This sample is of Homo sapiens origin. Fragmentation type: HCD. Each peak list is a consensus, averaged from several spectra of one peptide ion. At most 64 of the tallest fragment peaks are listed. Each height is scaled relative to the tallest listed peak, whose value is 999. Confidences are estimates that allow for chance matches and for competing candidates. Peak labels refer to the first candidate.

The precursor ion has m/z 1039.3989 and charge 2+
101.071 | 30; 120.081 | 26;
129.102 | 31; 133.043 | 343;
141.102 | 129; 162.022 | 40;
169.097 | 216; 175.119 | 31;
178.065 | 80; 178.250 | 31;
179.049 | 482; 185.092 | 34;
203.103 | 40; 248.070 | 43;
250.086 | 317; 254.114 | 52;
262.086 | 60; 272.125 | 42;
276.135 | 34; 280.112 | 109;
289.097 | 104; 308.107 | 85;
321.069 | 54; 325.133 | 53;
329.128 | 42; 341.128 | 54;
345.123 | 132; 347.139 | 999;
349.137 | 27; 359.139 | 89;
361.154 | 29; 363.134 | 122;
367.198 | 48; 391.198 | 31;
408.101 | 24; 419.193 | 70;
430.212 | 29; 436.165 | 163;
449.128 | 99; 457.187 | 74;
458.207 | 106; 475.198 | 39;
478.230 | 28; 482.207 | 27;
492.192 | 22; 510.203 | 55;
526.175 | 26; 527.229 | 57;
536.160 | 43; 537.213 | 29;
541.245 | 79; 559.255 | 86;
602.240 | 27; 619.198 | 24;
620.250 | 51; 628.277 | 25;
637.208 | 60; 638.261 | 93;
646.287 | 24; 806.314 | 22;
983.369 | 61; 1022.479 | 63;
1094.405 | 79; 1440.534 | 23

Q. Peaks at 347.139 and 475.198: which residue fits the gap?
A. The two peaks differ by 128.059; this matches glutamine (Q), residue mass 128.059.

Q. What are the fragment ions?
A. 179.049: y1; 250.086: y2; 347.139: y3; 475.198: y4; 1440.534: y12; 203.103: b2; 363.134: b3; 510.203: b4; 638.261: b5; 329.128: y3-H2O; 457.187: y4-H2O; 185.092: b2-H2O; 345.123: b3-H2O; 492.192: b4-H2O; 620.250: b5-H2O; 482.207: a4; 141.102: int(PA-CO); 169.097: int(PA); 248.070: int(SC[Carbamidomethyl]); 262.086: int(TC[Carbamidomethyl]); 276.135: int(FQ); 280.112: int(C[Carbamidomethyl]F-CO); 289.097: int(C[Carbamidomethyl]Q); 308.107: int(C[Carbamidomethyl]F); 321.069: int(C[Carbamidomethyl]C[Carbamidomethyl]); 341.128: int(PTC[Carbamidomethyl]-H2O); 359.139: int(PTC[Carbamidomethyl]); 361.154: int(TC[Carbamidomethyl]V); 408.101: int(SC[Carbamidomethyl]C[Carbamidomethyl]); 436.165: int(C[Carbamidomethyl]FQ); 449.128: int(C[Carbamidomethyl]C[Carbamidomethyl]Q); 458.207: int(PTC[Carbamidomethyl]V); 536.160: int(SC[Carbamidomethyl]C[Carbamidomethyl]Q); 537.213: int(TC[Carbamidomethyl]FQ); 559.255: int(PTC[Carbamidomethyl]VT); 646.287: int(PTC[Carbamidomethyl]VTS); 101.071: immonium Q; 120.081: immonium F; 133.043: immonium C(cam)

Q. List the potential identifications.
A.
#1 TTC[Carbamidomethyl]FQPTC[Carbamidomethyl]VTSC[Carbamidomethyl]C[Carbamidomethyl]QPAC[Carbamidomethyl] (secure, 99%)

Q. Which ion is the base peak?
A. The signal at m/z 347.139 is annotated y3: the last 3 residues (PAC), charge 1+.

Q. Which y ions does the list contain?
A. y1, y2, y3, y4 and y12.

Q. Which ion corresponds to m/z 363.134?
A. m/z 363.134 is due to b3, that is, the first 3 residues (TTC), charge 1+.

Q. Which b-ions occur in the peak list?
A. b2, b3, b4 and b5.